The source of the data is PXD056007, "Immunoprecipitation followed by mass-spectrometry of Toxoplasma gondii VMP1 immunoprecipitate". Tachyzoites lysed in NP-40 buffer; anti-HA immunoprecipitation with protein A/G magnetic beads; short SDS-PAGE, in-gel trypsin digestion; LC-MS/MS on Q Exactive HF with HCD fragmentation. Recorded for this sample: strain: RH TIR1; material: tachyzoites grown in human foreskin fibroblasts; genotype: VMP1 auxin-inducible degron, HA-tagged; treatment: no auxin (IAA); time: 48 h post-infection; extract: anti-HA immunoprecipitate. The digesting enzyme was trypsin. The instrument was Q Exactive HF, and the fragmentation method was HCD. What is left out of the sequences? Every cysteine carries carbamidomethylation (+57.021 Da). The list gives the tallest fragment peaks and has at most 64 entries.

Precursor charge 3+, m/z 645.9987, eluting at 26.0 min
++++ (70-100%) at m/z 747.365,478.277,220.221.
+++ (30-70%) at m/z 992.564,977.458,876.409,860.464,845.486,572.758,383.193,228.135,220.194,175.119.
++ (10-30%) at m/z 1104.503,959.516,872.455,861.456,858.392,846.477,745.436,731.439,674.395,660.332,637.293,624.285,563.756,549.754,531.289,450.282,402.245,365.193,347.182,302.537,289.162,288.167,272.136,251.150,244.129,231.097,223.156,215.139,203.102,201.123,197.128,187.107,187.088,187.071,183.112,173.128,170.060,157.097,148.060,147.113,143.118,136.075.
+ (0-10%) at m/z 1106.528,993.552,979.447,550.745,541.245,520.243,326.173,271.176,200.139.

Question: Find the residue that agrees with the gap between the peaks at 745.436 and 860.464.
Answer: The step is 115.028; aspartate (D) has residue mass 115.027 and matches it.

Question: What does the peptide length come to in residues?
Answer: Residues: 17.

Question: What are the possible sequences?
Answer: HLNIPVADVTESEELNR
Assignment confidence: 99%

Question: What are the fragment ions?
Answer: y1 +R 175.119 | y2 +N 289.162 | y3 +L 402.245 | y4 +E 531.289 | y5 +E 660.332 | y6 +S 747.365 | y7 +E 876.409 | y8 +T 977.458 | b2 +HL 251.150 | b3 +N 365.193 | b4 +I 478.277 | b5++ +P 288.167 | b6 +V 674.395 | b7 +A 745.436 | b8 +D 860.464 | y2-NH3 272.136 | y7-H2O 858.392 | b3-H2O 347.182 | a2 223.156 | a4 450.282 | internal VT-CO 173.128 | internal VT-H2O 183.112 | internal AD 187.071 | internal PV 197.128 | internal LN-CO 200.139 | internal VT 201.123 | internal TE-CO 203.102 | internal LN 228.135 | internal TE 231.097 | internal PVAD 383.193

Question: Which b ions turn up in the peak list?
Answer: b2, b3, b4, b5, b6, b7 and b8.